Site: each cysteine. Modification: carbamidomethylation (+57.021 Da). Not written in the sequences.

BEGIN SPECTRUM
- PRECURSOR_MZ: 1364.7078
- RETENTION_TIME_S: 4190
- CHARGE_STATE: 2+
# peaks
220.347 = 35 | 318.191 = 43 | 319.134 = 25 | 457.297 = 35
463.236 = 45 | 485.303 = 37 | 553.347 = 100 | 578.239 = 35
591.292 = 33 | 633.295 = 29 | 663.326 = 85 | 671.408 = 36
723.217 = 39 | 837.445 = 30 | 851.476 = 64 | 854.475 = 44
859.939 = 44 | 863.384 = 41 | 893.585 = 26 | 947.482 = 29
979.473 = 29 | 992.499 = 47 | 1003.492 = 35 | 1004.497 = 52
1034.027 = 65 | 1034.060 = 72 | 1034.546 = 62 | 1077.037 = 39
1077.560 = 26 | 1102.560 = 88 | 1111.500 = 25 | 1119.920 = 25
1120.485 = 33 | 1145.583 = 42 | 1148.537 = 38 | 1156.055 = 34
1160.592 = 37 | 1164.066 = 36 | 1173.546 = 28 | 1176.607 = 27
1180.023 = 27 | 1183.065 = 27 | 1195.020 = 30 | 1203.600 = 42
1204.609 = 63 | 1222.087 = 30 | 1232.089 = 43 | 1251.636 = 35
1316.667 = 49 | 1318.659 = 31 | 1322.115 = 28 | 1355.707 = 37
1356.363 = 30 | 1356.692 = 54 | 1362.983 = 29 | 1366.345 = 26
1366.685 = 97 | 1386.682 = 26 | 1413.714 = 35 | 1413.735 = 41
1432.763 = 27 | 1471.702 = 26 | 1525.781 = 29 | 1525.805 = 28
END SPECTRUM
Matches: {"LLYGESPWGVTPISFETPSNPPLAR": "90%"}
Error: +3.7 ppm; Matched intensity: 23%; Bond coverage: 9 of 24; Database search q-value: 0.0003; From protein: Acetyl-CoA carboxylase 2 (ACACB, O00763); Protein's organism: Homo sapiens; Observed mass: 2727.401 Da; Order taken from the database: Y3-E5, P7-G9, P12-I13, S14-T17, P18-N20, P21-R25
Ion assignments: 553.35 is y5, 663.33 is b6, 851.48 is y8, 1003.49 is b9, 1077.04 is y20²⁺, 1102.56 is b10, 1203.60 is b11, 1251.64 is y23²⁺, 1355.71 is prec-H2O²⁺, 1413.74 is b13, 1525.81 is y14

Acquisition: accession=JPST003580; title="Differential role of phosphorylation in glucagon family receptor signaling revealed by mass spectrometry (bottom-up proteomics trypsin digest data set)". The sample was prepared from Homo sapiens. Sample details: strain: FreeStyle 293-F; material: cells; treatment: biotinylated GCGR agonist; dose: 1 µM; time: 10 min. Proteins were proteolysed with trypsin.